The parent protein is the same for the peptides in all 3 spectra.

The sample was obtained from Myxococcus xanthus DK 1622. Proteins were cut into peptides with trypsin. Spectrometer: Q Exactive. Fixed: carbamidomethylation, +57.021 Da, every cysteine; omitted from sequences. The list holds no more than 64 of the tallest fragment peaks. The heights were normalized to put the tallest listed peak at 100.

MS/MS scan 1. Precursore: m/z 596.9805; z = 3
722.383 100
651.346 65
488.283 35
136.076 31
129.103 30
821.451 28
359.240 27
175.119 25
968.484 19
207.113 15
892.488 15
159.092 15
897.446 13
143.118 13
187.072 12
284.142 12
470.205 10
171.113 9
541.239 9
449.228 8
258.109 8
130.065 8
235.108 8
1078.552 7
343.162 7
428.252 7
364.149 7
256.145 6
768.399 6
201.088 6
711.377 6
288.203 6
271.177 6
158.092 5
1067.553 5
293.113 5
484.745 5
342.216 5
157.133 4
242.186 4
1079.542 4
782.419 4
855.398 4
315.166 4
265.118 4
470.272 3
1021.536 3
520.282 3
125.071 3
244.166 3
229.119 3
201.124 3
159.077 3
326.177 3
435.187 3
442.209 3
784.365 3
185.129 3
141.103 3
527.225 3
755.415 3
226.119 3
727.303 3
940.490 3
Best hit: LKDAPWGEAVAYEALR - 0.98
Annotated peaks:
722.383 100 "y6"
651.346 65 "y5"
488.283 35 "y4"
136.076 31 "Y immonium"
129.103 30 "n/a"
821.451 28 "y7"
359.240 27 "y3"
175.119 25 "y1"
968.484 19 "b9"
207.113 15 "internal AY-28"
892.488 15 "y8"
159.092 15 "W immonium"
897.446 13 "b8"
143.118 13 "internal AV-28"
187.072 12 "internal DA"
284.142 12 "internal PW"
470.205 10 "internal DAPW"
171.113 9 "internal AV"
541.239 9 "internal PWGEA"
449.228 8 "b8(2+)"
258.109 8 "internal GEA"
130.065 8 "n/a"
235.108 8 "internal AY"
1078.552 7 "y10"
343.162 7 "n/a"
428.252 7 "b4"
364.149 7 "internal AYE"
256.145 6 "internal PW-28"
768.399 6 "b7"
201.088 6 "internal EA"
711.377 6 "b6"
288.203 6 "y2"
271.177 6 "y2-17"
158.092 5 "y1-17"
1067.553 5 "b10"
293.113 5 "internal YE"
484.745 5 "b9(2+)"
342.216 5 "y3-17"
157.133 4 "internal AL-28"
242.186 4 "b2"
1079.542 4 "n/a"
782.419 4 "n/a"
855.398 4 "n/a"
315.166 4 "internal KDA"
265.118 4 "internal YE-28"
470.272 3 "y4-18"
1021.536 3 "y9"
520.282 3 "n/a"
125.071 3 "n/a"
244.166 3 "n/a"
229.119 3 "n/a"
201.124 3 "n/a"
159.077 3 "internal DA-28"
326.177 3 "y5(2+)"
435.187 3 "internal AYEA"
442.209 3 "n/a"
784.365 3 "n/a"
185.129 3 "internal AL"
141.103 3 "n/a"
527.225 3 "n/a"
755.415 3 "n/a"
226.119 3 "n/a"
727.303 3 "n/a"
940.490 3 "a9"

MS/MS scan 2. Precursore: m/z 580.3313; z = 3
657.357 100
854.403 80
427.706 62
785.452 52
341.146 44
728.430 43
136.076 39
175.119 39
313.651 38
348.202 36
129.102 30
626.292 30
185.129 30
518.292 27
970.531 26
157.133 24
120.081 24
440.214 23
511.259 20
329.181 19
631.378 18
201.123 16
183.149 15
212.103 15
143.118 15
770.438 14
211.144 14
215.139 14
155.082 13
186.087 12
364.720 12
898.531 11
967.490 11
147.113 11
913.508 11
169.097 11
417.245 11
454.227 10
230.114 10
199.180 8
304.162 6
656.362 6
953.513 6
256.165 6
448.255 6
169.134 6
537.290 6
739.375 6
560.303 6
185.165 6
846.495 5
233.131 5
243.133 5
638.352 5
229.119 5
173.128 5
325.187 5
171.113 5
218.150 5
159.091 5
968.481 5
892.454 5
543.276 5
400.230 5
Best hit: LALESAALGQGPLTLER - 0.90
Annotated peaks:
657.357 100 "n/a"
854.403 80 "n/a"
427.706 62 "n/a"
785.452 52 "y7"
341.146 44 "n/a"
728.430 43 "y6"
136.076 39 "n/a"
175.119 39 "y1"
313.651 38 "n/a"
348.202 36 "n/a"
129.102 30 "n/a"
626.292 30 "n/a"
185.129 30 "b2"
518.292 27 "y4"
970.531 26 "y9"
157.133 24 "a2"
120.081 24 "n/a"
440.214 23 "n/a"
511.259 20 "n/a"
329.181 19 "n/a"
631.378 18 "y5"
201.123 16 "n/a"
183.149 15 "n/a"
212.103 15 "internal SAA-18"
143.118 15 "n/a"
770.438 14 "n/a"
211.144 14 "n/a"
215.139 14 "n/a"
155.082 13 "n/a"
186.087 12 "n/a"
364.720 12 "y6(2+)"
898.531 11 "n/a"
967.490 11 "n/a"
147.113 11 "n/a"
913.508 11 "y8"
169.097 11 "n/a"
417.245 11 "y3"
454.227 10 "n/a"
230.114 10 "internal SAA"
199.180 8 "n/a"
304.162 6 "y2"
656.362 6 "b7"
953.513 6 "y9-17"
256.165 6 "internal AAL"
448.255 6 "y8-18(2+)"
169.134 6 "n/a"
537.290 6 "n/a"
739.375 6 "n/a"
560.303 6 "n/a"
185.165 6 "n/a"
846.495 5 "n/a"
233.131 5 "n/a"
243.133 5 "n/a"
638.352 5 "b7-18"
229.119 5 "n/a"
173.128 5 "n/a"
325.187 5 "n/a"
171.113 5 "n/a"
218.150 5 "n/a"
159.091 5 "n/a"
968.481 5 "n/a"
892.454 5 "n/a"
543.276 5 "n/a"
400.230 5 "n/a"

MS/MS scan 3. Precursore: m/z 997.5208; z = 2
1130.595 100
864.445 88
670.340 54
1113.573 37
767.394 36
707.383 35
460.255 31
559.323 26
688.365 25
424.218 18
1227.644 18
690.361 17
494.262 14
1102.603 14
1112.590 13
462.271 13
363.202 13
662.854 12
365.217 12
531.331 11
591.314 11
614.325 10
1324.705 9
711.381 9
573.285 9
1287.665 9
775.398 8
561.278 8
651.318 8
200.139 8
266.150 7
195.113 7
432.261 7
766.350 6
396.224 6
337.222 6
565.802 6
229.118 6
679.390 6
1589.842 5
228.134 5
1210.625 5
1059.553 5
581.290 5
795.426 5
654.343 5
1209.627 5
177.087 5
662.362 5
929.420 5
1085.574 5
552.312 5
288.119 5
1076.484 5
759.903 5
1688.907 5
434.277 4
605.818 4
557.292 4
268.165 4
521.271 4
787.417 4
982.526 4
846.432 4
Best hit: QVQTLHPPTGAPPPPAVESA - 0.99
Annotated peaks:
1130.595 100 "b11"
864.445 88 "y9"
670.340 54 "y7"
1113.573 37 "b11-17"
767.394 36 "y8"
707.383 35 "b6"
460.255 31 "internal PPPPA"
559.323 26 "internal PPPPAV"
688.365 25 "n/a"
424.218 18 "internal PPTGA"
1227.644 18 "b12"
690.361 17 "b6-17"
494.262 14 "internal PPAVE"
1102.603 14 "a11"
1112.590 13 "b11-18"
462.271 13 "internal PPPAV"
363.202 13 "internal APPP"
662.854 12 "b13(2+)"
365.217 12 "internal PPAV"
531.331 11 "n/a"
591.314 11 "internal PPPAVE"
614.325 10 "b12(2+)"
1324.705 9 "b13"
711.381 9 "b14(2+)"
573.285 9 "y6"
1287.665 9 "y14"
775.398 8 "n/a"
561.278 8 "n/a"
651.318 8 "n/a"
200.139 8 "a2"
266.150 7 "internal APP"
195.113 7 "internal PP"
432.261 7 "n/a"
766.350 6 "n/a"
396.224 6 "n/a"
337.222 6 "n/a"
565.802 6 "b11(2+)"
229.118 6 "internal VE"
679.390 6 "a6"
1589.842 5 "b16"
228.134 5 "b2"
1210.625 5 "b12-17"
1059.553 5 "b10"
581.290 5 "internal PPAVES"
795.426 5 "b16(2+)"
654.343 5 "b13-17(2+)"
1209.627 5 "b12-18"
177.087 5 "y2"
662.362 5 "n/a"
929.420 5 "n/a"
1085.574 5 "n/a"
552.312 5 "b5-18"
288.119 5 "y3-18"
1076.484 5 "n/a"
759.903 5 "b15(2+)"
1688.907 5 "b17"
434.277 4 "n/a"
605.818 4 "b12-17(2+)"
557.292 4 "b11-17(2+)"
268.165 4 "internal PAV"
521.271 4 "b10-18(2+)"
787.417 4 "b7-17"
982.526 4 "n/a"
846.432 4 "y9-18"

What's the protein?
Cytochrome P450 family protein (MXAN_1743, Q1DBI0).

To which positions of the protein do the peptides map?
LALESAALGQGPLTLER (294-310), LKDAPWGEAVAYEALR (311-326), QVQTLHPPTGAPPPPAVESA (459-478).

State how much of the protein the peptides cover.
The coverage comes to 53 of 478 residues, or 11%.